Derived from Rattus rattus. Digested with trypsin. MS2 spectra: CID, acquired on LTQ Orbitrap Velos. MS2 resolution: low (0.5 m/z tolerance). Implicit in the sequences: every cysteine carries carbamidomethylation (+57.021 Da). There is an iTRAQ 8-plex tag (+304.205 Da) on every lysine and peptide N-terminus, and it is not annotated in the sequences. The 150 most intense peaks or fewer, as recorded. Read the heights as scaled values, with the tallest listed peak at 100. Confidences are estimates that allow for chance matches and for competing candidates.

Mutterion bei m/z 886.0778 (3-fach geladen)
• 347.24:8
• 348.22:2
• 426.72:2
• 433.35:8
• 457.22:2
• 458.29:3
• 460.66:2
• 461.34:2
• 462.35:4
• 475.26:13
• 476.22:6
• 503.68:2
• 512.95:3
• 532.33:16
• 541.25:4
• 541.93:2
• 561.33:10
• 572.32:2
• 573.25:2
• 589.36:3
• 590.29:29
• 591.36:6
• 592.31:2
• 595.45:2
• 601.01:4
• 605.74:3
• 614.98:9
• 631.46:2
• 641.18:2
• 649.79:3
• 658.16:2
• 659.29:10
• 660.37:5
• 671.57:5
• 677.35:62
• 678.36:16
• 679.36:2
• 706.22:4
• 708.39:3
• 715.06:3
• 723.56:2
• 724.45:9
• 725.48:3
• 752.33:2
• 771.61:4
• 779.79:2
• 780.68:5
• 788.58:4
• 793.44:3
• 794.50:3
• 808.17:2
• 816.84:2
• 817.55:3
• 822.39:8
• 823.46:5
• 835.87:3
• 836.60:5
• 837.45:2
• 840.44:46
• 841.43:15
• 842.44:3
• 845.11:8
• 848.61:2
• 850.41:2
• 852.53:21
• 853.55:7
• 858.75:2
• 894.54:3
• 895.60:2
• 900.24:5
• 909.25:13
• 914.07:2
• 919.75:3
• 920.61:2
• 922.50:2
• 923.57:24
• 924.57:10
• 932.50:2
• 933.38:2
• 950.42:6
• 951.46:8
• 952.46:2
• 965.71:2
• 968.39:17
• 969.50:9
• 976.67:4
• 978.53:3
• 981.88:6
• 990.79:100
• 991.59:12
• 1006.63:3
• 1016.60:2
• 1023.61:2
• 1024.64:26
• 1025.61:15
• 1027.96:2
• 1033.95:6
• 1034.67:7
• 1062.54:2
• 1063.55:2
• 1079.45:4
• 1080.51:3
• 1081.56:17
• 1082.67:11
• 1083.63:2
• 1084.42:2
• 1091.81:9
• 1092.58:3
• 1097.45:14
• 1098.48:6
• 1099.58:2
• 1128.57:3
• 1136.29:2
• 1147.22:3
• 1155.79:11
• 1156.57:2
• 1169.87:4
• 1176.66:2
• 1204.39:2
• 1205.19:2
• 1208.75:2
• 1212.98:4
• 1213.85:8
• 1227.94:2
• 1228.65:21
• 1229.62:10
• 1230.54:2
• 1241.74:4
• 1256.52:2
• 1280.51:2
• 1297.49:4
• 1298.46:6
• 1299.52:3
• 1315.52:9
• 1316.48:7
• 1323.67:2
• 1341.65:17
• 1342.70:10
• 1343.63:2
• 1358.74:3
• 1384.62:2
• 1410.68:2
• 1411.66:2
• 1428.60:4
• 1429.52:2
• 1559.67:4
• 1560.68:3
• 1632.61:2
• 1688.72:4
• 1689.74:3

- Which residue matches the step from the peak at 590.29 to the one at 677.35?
  The gap amounts to 87.06; the matching residue is serine (S) at residue mass 87.03.

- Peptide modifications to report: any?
  Yes, it is modified: dioxidation on W10.

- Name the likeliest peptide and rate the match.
  1. QQYQATGFLW(+31.99)EQYSDQDGR - 90%

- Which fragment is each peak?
  990.79 b13²⁺
677.35 y6
840.44 y7
590.29 y5
1024.64 b6
923.57 b5
1228.65 b8
852.53 b4
1081.56 b7
968.39 y8
1341.65 b9
678.36 y6 M+1
841.43 y7 M+1
1025.61 b6 M+1
1097.45 y9
475.26 y4
909.25 b12²⁺
1155.79 b16²⁺
1082.67 b7 M+1
659.29 y6-H2O
924.57 b5 M+1
561.33 b2
1229.62 b8 M+1
1342.70 b9 M+1
614.98 b8²⁺
724.45 b3
1315.52 y10
969.50 y8 M+1
1091.81 b15²⁺
822.39 y7-H2O
433.35 b1
347.24 y3
853.55 b4 M+1
1316.48 y10 M+1
591.36 y5 M+1
1098.48 y9 M+1
476.22 y4 M+1
950.42 y8-H2O
823.46 y7-H2O M+1
1428.60 y11
725.48 b3 M+1
816.84 y13²⁺
457.22 y4-H2O
572.32 y5-H2O
1429.52 y11 M+1

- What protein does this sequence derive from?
  Mannosyl-oligosaccharide glucosidase (Mogs, O88941, Rattus norvegicus), residues 794 to 812.

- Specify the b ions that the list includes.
  b1, b2, b3, b4, b5, b6, b7, b8, b9, b12, b13, b15 and b16.

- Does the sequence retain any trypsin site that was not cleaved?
  The peptide contains none.